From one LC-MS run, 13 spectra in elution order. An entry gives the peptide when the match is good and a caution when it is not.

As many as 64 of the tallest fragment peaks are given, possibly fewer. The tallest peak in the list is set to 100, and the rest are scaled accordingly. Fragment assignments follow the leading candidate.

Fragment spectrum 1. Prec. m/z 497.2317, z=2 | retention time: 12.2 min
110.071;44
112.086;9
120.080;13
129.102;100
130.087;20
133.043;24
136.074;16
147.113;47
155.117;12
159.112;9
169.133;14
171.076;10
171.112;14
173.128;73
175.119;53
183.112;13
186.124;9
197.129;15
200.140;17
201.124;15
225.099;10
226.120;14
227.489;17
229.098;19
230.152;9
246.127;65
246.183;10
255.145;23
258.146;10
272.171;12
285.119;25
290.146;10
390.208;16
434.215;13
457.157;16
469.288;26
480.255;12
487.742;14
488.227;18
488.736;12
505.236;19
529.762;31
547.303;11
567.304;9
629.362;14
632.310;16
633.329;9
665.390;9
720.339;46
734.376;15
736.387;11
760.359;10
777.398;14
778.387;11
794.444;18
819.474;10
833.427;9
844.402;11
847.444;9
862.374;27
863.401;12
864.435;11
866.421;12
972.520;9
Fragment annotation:
- y1-H2O, 129.102
- y1-NH3, 130.087
- a1, 133.043
- y1, 147.113
- a2, 246.127
- y2, 246.183
- parent-H2O²⁺, 488.227
- y6, 720.339
- y7, 833.427
First choice: C(cam)LDEETVK
Assignment confidence: 99%

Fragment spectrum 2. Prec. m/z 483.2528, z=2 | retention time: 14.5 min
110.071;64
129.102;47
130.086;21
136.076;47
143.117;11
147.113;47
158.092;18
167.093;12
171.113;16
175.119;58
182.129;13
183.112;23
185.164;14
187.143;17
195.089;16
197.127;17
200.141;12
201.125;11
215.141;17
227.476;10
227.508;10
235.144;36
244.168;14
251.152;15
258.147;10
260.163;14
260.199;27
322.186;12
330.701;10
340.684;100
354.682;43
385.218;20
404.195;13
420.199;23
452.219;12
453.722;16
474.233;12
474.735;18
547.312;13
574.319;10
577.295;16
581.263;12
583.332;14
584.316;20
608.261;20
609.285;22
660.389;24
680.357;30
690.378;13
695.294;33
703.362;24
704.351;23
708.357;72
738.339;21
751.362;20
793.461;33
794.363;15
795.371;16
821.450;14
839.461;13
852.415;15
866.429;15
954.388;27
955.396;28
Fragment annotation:
- y1-H2O, 129.102
- y1-NH3, 130.086
- y1, 147.113
- a2, 187.143
- b2-H2O, 197.127
- b2, 215.141
- y4, 452.219
- parent-NH3²⁺, 474.735
- y5, 581.263
- y7, 751.362
- y8, 852.415
First choice: LTAVESSMK
Assignment confidence: 90%

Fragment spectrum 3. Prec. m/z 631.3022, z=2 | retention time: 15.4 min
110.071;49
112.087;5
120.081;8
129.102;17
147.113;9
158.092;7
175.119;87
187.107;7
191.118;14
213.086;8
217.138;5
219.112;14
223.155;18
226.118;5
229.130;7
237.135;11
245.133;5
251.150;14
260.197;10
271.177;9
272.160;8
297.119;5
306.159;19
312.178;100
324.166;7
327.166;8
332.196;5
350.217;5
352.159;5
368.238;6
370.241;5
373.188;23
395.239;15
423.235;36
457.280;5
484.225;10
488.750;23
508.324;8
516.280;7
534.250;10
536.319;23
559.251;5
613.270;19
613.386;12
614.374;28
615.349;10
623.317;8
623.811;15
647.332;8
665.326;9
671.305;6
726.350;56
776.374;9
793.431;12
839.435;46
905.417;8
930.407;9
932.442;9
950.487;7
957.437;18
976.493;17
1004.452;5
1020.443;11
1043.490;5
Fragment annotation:
- immonium H, 110.071
- immonium F, 120.081
- y1-H2O, 129.102
- y1, 147.113
- a2, 191.118
- b2, 219.112
- b3, 332.196
- y5, 534.250
- y6, 671.305
- b8, 930.407
- y9, 1043.490
First choice: AFLMQHDSANK
Assignment confidence: 90%
Further peaks fit a co-eluting peptide: VSVHIIEGDHR (2+, m/z 631.34): y1 175.119, b2 187.107, y2 312.178, b4 423.235, y4 484.225, b5 536.319, y5 613.270, y6 726.350, y7 839.435, b9 950.487, y8 976.493

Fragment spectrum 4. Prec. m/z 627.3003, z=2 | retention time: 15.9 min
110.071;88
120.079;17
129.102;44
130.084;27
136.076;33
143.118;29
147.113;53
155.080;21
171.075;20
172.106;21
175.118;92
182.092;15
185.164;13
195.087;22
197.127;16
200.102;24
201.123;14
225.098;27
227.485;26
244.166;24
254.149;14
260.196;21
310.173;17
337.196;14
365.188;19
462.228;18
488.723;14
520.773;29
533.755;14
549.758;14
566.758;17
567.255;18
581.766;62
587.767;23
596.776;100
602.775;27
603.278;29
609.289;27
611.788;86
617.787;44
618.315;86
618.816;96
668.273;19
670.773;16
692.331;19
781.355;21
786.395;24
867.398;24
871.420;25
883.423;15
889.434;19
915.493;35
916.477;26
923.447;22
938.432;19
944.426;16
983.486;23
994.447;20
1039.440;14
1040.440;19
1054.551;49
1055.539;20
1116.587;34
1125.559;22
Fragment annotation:
- immonium H, 110.071
- y1-H2O, 129.102
- y1-NH3, 130.084
- immonium Y, 136.076
- y1, 147.113
- y2, 310.173
- y7²⁺, 462.228
- b6, 668.273
- b7, 781.355
- y6, 786.395
- y7, 923.447
- b8, 944.426
First choice: AMQHAEIYYK
Assignment confidence: 99%

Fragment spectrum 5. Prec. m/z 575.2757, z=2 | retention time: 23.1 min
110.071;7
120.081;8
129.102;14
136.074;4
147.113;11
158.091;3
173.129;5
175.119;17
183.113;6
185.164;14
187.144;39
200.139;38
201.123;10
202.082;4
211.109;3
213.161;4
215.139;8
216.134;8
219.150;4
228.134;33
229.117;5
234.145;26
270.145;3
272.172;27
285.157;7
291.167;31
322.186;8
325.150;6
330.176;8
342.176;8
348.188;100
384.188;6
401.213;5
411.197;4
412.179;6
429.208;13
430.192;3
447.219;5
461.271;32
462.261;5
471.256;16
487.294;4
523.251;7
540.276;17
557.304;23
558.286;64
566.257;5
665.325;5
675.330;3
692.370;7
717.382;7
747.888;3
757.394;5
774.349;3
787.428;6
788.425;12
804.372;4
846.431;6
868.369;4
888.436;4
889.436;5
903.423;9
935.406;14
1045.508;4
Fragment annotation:
- y1-H2O, 129.102
- y1, 147.113
- a2, 187.144
- b2, 215.139
- y4-H2O, 429.208
- y4-NH3, 430.192
- y4, 447.219
- y6, 675.330
- y7, 804.372
- y8, 935.406
First choice: TIMEEVQDGK
Assignment confidence: 90%

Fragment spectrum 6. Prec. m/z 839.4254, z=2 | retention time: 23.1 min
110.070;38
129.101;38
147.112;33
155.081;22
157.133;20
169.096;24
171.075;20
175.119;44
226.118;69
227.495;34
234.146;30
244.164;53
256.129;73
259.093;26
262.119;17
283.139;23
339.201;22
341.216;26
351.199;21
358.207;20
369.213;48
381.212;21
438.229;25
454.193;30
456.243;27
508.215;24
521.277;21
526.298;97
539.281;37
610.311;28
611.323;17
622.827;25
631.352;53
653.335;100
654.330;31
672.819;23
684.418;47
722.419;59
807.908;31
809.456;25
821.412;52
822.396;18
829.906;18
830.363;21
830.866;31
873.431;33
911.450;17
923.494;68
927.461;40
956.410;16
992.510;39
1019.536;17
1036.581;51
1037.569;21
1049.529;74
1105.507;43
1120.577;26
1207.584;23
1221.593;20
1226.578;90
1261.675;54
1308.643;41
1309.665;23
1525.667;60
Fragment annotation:
- y1-H2O, 129.101
- y1, 147.112
- y2, 244.164
- int. ASP, 256.129
- b2, 259.093
- int. PAN, 283.139
- int. PQL, 339.201
- y3, 358.207
- int. SPVP, 381.212
- y5, 526.298
- y12-NH3²⁺, 622.827
- y12²⁺, 631.352
- y7, 722.419
- y8, 809.456
- y9, 923.494
- y10-NH3, 1019.536
- y10, 1036.581
- y12, 1261.675
First choice: EEASPQLNSPVPANPK
Assignment confidence: 99%

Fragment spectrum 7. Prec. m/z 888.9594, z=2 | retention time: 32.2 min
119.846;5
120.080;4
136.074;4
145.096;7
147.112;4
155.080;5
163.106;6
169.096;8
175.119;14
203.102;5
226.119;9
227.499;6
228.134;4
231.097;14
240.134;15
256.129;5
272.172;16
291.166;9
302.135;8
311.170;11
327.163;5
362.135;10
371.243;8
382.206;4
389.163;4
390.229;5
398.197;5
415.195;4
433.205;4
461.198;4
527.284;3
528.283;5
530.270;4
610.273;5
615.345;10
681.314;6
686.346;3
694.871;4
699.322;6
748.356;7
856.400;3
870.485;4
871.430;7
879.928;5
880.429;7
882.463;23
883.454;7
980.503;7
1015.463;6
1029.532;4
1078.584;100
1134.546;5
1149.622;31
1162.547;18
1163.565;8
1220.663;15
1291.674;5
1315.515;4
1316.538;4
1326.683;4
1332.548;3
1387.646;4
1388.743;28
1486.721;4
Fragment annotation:
- int. PA, 169.096
- y1, 175.119
- a2, 203.102
- b2, 231.097
- int. PAA, 240.134
- int. ASP, 256.129
- y2, 272.172
- b3, 302.135
- int. PAAA, 311.170
- int. ASPA, 327.163
- y3, 371.243
- b4, 389.163
- b7-H2O, 610.273
- b8-H2O, 681.314
- y6, 686.346
- y14²⁺, 694.871
- b8, 699.322
- y8, 882.463
- y10, 1078.584
- y11, 1149.622
- y12, 1220.663
- b14, 1291.674
- y14, 1388.743
First choice: TEASPAAAPVPVAEDVPR
Assignment confidence: 99%

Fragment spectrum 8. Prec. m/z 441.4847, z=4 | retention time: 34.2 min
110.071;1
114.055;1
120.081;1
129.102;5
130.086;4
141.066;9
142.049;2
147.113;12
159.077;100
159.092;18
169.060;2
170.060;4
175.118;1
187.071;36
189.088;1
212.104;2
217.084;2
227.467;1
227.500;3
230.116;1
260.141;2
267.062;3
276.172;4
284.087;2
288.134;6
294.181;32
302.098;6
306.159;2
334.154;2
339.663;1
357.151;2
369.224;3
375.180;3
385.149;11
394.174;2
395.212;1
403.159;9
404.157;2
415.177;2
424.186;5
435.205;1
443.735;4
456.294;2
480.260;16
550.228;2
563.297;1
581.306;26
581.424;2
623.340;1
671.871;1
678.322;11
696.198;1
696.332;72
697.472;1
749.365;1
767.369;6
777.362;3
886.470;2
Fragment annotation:
- immonium H, 110.071
- immonium W, 159.092
- y1, 175.118
- y3, 369.224
- y6²⁺, 395.212
- y7²⁺, 443.735
- y9-NH3²⁺, 563.297
- y11²⁺, 671.871
- b6, 749.365
- y7, 886.470
First choice: WYASLQKPPWHPPR
Assignment confidence: 90%
Further peaks fit a co-eluting peptide: DADTWFK (2+, m/z 441.70): y1 147.113, b2 187.071, y2 294.181, b3 302.098, y3 480.260, y4 581.306, y5 696.332, y6 767.369

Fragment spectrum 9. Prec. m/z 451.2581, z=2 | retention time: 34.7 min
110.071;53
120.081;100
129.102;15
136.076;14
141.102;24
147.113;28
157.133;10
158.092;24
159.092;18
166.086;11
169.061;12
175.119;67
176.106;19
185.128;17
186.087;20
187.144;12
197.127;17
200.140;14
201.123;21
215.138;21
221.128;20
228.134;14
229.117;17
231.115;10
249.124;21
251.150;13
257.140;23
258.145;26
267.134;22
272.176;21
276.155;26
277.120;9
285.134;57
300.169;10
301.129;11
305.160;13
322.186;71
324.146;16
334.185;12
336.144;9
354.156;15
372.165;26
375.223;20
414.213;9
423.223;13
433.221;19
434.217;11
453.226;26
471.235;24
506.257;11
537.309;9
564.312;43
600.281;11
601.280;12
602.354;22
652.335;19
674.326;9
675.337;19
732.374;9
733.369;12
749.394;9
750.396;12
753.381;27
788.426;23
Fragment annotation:
- y1-H2O, 129.102
- y1, 147.113
- immonium W, 159.092
- y2-H2O, 258.145
- a2, 272.176
- y2, 276.155
- b2, 300.169
- y3, 375.223
- b3, 414.213
- y5, 602.354
- y6, 788.426
First choice: LWNIVEK
Assignment confidence: 99%
Further peaks fit a co-eluting peptide: HFSVEGQLEFR (3+, m/z 450.23): y1 175.119, b2 285.134, y2 322.186, b3 372.165, b4 471.235, y4 564.312, y6 749.394

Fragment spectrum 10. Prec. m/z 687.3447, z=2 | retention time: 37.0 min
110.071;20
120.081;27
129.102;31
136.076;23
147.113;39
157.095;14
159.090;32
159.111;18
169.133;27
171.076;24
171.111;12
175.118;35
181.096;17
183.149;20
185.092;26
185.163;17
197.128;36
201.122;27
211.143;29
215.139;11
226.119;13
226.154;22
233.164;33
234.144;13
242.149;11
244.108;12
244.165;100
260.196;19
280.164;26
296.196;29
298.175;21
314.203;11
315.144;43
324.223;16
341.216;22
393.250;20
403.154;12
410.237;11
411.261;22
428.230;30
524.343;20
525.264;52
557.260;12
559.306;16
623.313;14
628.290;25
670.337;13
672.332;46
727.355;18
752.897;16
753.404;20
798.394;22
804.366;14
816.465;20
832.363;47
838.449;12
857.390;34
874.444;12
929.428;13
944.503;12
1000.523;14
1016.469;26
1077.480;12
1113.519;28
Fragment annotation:
- immonium F, 120.081
- y1-H2O, 129.102
- immonium Y, 136.076
- y1, 147.113
- a2, 233.164
- y2, 234.144
- y11²⁺, 557.260
- y6, 628.290
- y7, 727.355
- y8, 798.394
- y9, 929.428
- y10, 1016.469
- y11, 1113.519
First choice: FLPSMAVGYSSSK
Assignment confidence: 99%

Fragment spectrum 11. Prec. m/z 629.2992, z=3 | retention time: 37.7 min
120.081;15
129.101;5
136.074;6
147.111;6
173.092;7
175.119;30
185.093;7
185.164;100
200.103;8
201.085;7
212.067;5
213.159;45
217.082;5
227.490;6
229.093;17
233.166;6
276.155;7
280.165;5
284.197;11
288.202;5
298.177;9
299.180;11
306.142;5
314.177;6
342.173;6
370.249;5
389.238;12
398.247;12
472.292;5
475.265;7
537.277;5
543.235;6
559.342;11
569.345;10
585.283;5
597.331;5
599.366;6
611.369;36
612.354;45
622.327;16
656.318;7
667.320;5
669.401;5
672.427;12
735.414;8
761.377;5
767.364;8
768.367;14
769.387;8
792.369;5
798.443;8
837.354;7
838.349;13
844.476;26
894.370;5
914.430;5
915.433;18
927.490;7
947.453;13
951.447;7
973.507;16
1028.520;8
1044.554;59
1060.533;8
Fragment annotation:
- immonium F, 120.081
- a2, 173.092
- y1, 175.119
- b2, 201.085
- y4, 475.265
- y5, 622.327
- y11-NH3²⁺, 667.320
- y6, 735.414
- b8, 894.370
First choice: AEHPTWGDEQLFQTAR
Assignment confidence: 90%
Further peaks fit a co-eluting peptide: VIAEGDLGIIEK (2+, m/z 628.86): y1 147.111, b2 213.159, y2 276.155, b3 284.197, y3 389.238, y5 559.342, b6 585.283, y6 672.427, y8 844.476, y10 1044.554

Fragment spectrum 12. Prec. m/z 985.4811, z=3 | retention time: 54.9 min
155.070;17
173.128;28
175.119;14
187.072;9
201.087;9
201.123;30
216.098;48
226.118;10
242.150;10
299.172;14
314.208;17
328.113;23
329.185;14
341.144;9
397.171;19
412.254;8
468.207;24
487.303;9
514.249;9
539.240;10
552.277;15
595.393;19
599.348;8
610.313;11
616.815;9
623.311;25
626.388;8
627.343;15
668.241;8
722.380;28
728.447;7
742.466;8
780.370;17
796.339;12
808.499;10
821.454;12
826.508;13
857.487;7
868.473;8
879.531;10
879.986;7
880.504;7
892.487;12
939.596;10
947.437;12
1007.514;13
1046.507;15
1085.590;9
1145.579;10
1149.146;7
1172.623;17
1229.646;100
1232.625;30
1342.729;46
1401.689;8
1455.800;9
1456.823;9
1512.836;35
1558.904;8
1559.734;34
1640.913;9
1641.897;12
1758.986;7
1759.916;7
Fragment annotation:
- b4, 397.171
- b5, 468.207
- b6, 539.240
- b8, 796.339
- y9, 947.437
- y10, 1046.507
- y11, 1145.579
- y13, 1401.689
First choice: (pyro)-QVEGAAQEAVTSAGTAVQQVVDQATEAGQK
Assignment confidence: 90%

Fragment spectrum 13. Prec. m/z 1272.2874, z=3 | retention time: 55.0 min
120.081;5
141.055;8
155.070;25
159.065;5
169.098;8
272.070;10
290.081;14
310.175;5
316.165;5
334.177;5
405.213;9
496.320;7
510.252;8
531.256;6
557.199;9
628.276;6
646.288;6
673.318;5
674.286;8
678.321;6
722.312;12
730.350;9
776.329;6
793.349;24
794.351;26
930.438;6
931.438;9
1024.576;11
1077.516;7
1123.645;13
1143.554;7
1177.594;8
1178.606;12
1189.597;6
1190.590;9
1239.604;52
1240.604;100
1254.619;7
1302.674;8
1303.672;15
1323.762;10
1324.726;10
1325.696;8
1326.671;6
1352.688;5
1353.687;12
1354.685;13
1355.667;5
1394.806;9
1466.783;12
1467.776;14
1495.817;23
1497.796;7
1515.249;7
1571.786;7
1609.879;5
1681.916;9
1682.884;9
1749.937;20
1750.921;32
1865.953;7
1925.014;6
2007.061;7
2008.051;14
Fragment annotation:
- b2-H2O, 272.070
- b2, 290.081
- y4, 496.320
- b5-H2O, 557.199
- a6, 646.288
- b6, 674.286
- y9, 1024.576
- y10, 1123.645
- y12, 1323.762
- y23-H2O²⁺, 1326.671
- y13, 1394.806
- y15, 1681.916
First choice: EC(cam)IDGVLGGEDYNQNNINQWTASIVEQSLAHLVK
Assignment confidence: 60%
Other candidates: none of these (confidence 40%)

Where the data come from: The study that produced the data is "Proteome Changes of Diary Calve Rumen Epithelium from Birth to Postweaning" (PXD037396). Derived from Bos taurus. Enzyme: trypsin. Fragmentation by HCD; spectra measured on Q Exactive HF.